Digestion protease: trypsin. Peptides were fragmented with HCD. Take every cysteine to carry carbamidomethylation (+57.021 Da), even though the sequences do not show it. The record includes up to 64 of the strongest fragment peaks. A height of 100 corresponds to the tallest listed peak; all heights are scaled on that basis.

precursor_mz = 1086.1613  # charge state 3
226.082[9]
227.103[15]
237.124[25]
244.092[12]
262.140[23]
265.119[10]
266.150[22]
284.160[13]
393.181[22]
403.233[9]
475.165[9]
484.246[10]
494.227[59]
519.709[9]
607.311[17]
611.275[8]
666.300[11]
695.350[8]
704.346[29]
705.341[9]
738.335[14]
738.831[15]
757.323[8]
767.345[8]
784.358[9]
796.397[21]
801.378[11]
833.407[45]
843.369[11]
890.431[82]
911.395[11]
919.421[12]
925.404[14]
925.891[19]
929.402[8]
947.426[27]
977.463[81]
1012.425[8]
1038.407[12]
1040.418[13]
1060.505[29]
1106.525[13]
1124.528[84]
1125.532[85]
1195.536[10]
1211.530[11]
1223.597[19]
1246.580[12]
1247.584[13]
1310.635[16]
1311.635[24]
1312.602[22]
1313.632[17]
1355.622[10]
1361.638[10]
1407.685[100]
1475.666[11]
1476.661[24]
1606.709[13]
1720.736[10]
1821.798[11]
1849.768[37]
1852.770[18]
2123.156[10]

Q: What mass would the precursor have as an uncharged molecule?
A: First m/z − 1.00728, then × 3: 3255.462 Da.

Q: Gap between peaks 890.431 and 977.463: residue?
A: Measured gap 87.032 versus residue mass 87.032: a match to serine (S).

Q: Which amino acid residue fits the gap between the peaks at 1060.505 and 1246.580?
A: It works out to 186.075, which fits tryptophan (W) (residue mass 186.079).

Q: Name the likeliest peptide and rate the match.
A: YTGSSSNLHIWNDMNEPSVFSGPEITMDK
Reliability: 99%

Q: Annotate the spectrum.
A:
  262.14 y2
  393.18 y3
  494.23 y4
  607.31 y5
  833.41 y7
  890.43 y8
  977.46 y9
  1124.53 y10
  1223.60 y11
  1310.64 y12
  1407.69 y13
  704.35 y13²⁺
  265.12 b2
  947.43 b9
  1060.51 b10
  1246.58 b11
  1475.67 b13
  738.34 b13²⁺
  1606.71 b14
  1720.74 b15
  1849.77 b16
  925.40 b16²⁺
  1106.53 y10-H2O
  695.35 y13-H2O²⁺
  929.40 b9-H2O
  237.12 a2
  1821.80 a16
  226.08 NE-H2O internal
  227.10 EP internal
  244.09 NE internal
  266.15 PSV-H2O internal
  284.16 PSV internal
  738.83 b13²⁺ iso1
  1125.53 y10 iso1
  1247.58 b11 iso1
  1311.64 y12 iso1

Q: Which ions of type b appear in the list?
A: b2, b9, b10, b11, b13, b14, b15 and b16.